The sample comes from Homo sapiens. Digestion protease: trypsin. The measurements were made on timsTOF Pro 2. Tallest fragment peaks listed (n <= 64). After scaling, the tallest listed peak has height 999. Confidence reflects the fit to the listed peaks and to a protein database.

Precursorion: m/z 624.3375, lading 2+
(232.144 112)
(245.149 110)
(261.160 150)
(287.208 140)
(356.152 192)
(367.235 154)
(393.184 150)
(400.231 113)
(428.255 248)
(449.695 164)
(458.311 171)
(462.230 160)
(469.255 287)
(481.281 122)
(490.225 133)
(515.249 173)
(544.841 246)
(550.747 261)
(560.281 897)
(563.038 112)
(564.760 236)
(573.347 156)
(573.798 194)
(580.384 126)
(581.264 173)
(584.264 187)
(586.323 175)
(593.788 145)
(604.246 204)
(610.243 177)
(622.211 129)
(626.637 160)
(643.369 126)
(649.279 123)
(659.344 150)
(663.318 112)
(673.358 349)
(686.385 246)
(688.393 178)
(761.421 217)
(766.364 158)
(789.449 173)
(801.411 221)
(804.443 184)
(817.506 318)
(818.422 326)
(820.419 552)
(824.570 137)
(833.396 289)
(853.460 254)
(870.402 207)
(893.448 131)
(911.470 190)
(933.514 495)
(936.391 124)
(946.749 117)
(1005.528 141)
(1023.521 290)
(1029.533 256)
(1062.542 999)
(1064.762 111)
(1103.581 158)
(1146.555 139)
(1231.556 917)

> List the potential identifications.
#1 GKELFIQQER - confident, 99%

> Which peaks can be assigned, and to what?
  428.26 b_4
  560.28 y_4
  673.36 y_5
  688.39 b_6
  820.42 y_6
  933.51 y_7
  1062.54 y_8

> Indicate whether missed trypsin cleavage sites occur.
The missed-cleavage count is 1, with no cut after K2.